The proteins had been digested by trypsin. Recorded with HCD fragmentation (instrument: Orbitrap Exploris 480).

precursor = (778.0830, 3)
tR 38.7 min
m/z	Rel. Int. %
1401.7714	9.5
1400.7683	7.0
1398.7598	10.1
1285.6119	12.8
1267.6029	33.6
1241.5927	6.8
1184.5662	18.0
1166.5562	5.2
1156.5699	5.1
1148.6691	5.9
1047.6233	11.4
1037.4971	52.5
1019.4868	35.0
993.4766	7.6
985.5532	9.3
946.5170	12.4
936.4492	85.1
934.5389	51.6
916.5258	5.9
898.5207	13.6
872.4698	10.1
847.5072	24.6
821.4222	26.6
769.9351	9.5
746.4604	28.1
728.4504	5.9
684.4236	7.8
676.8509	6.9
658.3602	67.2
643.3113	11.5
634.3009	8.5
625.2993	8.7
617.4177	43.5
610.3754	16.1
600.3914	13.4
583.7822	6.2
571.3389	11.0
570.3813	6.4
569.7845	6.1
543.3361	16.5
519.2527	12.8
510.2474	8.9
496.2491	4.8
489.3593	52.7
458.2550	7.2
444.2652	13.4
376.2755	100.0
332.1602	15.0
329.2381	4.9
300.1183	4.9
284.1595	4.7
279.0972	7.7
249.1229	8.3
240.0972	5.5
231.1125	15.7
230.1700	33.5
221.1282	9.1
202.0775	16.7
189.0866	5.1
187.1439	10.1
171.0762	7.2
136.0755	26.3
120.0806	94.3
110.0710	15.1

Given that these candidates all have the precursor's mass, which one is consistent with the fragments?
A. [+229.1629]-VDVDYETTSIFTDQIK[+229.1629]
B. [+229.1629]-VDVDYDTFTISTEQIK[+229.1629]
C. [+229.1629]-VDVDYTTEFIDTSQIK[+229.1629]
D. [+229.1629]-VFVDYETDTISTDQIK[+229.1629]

The peptide is [+229.1629]-VDVDYDTFTISTEQIK[+229.1629] (B). Count the b and y ions that match: 8 for A, 17 for B, 8 for C and 4 for D.

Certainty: almost certain
Labelled peaks:
immonium F 120.0806
immonium Y 136.0755
int. ST-H2O 171.0762
int. ST 189.0866
int. TF-CO 221.1282
tag ion 230.1700
int. TF-H2O 231.1125
int. TF 249.1229
int. DY 279.0972
b1+ 329.2381
y1+ 376.2755
b2+ 444.2652
y2+ 489.3593
b3+ 543.3361
y3-NH3+ 600.3914
y3+ 617.4177
b4+ 658.3602
y4-H2O+ 728.4504
y4+ 746.4604
b5+ 821.4222
y5+ 847.5072
y6-H2O+ 916.5258
y6+ 934.5389
b6+ 936.4492
b7-H2O+ 1019.4868
b7+ 1037.4971
y7+ 1047.6233
y8+ 1148.6691
a8+ 1156.5699
b8-H2O+ 1166.5562
b8+ 1184.5662
b9-H2O+ 1267.6029
b9+ 1285.6119